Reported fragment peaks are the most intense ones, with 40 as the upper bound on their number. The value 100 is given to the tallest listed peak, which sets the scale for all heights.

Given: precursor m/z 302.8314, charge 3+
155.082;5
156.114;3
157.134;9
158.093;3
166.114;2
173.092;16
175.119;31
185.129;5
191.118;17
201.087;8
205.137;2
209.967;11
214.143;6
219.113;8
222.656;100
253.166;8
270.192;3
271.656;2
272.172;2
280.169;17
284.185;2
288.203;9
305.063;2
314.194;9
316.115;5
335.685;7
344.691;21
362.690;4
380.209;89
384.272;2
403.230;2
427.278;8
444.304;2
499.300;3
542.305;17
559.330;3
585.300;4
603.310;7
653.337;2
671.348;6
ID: FAEDLRR, 99%
Precursor mass error: +0.5 ppm
Explained intensity: 82%
Observed mass: 905.472 Da
Order not shown by the fragments: none
Identified fragments:
158.093: y1-NH3
166.114: y2++
173.092: int(AE-CO)
175.119: y1
191.118: a2
201.087: int(AE)
214.143: y3-NH3++
219.113: b2
222.656: y3++
270.192: int(LR)
271.656: y4-NH3++
280.169: y4++
314.194: y2-NH3
316.115: int(AED)
335.685: y5-H2O++
344.691: y5++
380.209: y6++
427.278: y3-NH3
444.304: y3
542.305: y4-NH3
559.330: y4
671.348: y5-NH3

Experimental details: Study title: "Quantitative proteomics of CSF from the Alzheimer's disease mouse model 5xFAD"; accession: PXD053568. Sample organism: Mus musculus. Sample conditions: material: cerebrospinal fluid. The digest was prepared with trypsin. MS instrument: Q Exactive HF | fragmentation: HCD.